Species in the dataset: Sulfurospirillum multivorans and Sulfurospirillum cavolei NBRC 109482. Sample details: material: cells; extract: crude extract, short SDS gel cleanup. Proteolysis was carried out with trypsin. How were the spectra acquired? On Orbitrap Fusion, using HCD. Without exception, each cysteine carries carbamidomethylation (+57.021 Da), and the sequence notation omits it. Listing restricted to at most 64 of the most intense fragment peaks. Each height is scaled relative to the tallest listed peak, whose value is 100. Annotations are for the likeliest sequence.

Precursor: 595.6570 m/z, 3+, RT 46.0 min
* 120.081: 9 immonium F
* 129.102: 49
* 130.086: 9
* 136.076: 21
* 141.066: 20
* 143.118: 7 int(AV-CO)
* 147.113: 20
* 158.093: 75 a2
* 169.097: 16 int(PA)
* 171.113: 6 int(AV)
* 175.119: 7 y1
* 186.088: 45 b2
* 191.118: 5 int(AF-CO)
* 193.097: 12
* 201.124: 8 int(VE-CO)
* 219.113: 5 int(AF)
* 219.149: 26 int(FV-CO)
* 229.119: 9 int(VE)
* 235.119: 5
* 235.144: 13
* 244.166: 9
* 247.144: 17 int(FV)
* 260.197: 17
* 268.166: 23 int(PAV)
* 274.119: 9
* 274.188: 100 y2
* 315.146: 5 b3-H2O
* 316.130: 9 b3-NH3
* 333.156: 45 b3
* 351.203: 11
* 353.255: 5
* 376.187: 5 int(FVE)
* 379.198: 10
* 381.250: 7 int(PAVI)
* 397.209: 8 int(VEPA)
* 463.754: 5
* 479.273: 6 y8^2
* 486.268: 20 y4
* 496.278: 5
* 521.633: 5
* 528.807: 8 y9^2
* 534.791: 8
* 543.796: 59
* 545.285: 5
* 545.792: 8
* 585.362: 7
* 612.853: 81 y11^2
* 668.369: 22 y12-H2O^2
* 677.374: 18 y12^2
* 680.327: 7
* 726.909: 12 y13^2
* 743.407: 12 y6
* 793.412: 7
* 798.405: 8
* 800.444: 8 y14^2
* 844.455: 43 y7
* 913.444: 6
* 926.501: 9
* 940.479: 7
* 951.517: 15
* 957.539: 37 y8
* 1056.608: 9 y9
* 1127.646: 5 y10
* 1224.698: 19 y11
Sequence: NAFVEPAVITEKPDVR
Conf.: 99%
PTMs: none; Formula: C80H129N21O25; Theoretical neutral mass: 1783.9468 Da; Precursor error: +1.3 ppm; Intensity explained: 67%; Bond coverage: 12 of 15; Source protein: Glutamine--tRNA ligase (glnS, A0AA86AL08); Neutral mass: 1783.949 Da; Residues the ladder does not order: N1-A2, E11-K12, P13-D14